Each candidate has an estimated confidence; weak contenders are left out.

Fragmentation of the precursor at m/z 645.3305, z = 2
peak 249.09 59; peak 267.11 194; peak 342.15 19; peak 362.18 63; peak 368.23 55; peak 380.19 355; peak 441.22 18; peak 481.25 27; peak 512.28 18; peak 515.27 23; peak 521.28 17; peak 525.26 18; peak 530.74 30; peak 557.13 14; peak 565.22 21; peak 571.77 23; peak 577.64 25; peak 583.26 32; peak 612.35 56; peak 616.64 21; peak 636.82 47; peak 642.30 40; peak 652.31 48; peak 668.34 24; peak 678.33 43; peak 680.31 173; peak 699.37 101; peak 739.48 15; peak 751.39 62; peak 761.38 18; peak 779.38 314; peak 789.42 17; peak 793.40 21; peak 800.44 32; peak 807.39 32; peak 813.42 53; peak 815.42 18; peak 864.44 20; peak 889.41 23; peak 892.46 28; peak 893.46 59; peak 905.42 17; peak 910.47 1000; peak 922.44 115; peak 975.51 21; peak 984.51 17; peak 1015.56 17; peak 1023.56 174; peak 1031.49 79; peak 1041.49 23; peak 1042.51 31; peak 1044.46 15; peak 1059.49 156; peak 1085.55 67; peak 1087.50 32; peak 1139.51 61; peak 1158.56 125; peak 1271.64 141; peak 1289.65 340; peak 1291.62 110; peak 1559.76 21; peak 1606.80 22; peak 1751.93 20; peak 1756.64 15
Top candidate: EHIPNSPFHVL
Reliability: 0.99
Lower-ranked matches: none in contention
Mods: none | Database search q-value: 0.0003 | Observed mass: 1288.646 Da | Order not shown by the fragments: E1-H2, P7-F8
Peak assignments: {"910.47": "y8", "380.19": "b3", "1289.65": "precursor", "267.11": "b2", "1023.56": "y9", "680.31": "internal PNSPFH", "1059.49": "b9", "1158.56": "b10", "922.44": "b8", "699.37": "y6", "1031.49": "a9", "362.18": "b3-H2O", "249.09": "b2-H2O", "893.46": "y8-NH3", "612.35": "y5", "368.23": "y3", "813.42": "y7", "636.82": "precursor-NH3 2+", "678.33": "b6", "892.46": "y8-H2O", "481.25": "internal PFHV", "1041.49": "b9-H2O", "512.28": "y9 2+", "905.42": "b8-NH3"}

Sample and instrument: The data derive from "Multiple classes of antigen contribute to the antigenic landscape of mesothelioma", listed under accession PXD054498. The sample originates from Homo sapiens. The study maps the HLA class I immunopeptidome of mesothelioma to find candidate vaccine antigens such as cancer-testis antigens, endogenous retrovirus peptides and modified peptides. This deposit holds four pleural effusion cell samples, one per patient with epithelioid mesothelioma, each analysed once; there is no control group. Sample conditions: material: pleural effusion cells; clinical group: epithelioid malignant pleural mesothelioma; extract: HLA class I peptides (W6/32 immunoprecipitation). Take into account that no protease digestion was applied to these peptides. Instrument: Bruker Daltonics timsTOF series.